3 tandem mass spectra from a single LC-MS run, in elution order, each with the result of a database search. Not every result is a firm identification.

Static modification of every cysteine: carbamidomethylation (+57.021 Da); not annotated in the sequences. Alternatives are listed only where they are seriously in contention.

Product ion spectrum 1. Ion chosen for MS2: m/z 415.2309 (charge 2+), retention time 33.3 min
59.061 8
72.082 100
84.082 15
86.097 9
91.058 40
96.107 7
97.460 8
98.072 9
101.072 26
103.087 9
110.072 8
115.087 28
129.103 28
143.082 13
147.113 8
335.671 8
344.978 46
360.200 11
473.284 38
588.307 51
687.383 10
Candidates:
* AAVDLQGR	80%
Identified fragments:
y3 +QGR: 360.200
y4 +L: 473.284
y5 +D: 588.307
y6 +V: 687.383
b2 +AA: 143.082
a2: 115.087
V immonium: 72.082
L/I immonium: 86.097
Q immonium: 101.072

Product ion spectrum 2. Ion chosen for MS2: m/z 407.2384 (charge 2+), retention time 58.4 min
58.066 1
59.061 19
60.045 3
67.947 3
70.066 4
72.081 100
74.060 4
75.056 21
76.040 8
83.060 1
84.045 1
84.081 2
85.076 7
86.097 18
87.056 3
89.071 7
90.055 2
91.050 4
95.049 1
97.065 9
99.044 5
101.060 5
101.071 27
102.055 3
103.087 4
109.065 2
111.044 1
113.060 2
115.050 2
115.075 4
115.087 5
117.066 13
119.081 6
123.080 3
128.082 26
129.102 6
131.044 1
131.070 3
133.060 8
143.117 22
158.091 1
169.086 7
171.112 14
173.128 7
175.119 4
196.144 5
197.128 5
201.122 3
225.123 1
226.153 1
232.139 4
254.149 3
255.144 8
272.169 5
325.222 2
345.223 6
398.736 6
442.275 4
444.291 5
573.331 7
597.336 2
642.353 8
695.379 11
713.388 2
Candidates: not identified

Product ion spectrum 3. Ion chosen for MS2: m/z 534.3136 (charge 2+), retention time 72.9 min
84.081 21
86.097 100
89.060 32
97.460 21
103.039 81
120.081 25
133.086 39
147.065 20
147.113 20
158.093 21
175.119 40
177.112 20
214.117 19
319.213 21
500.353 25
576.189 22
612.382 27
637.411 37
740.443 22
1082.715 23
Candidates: no confident match

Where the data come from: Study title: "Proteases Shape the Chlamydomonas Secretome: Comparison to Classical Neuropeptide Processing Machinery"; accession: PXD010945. The material is from Chlamydomonas reinhardtii. The digestion used trypsin. The spectra were recorded on Orbitrap Fusion.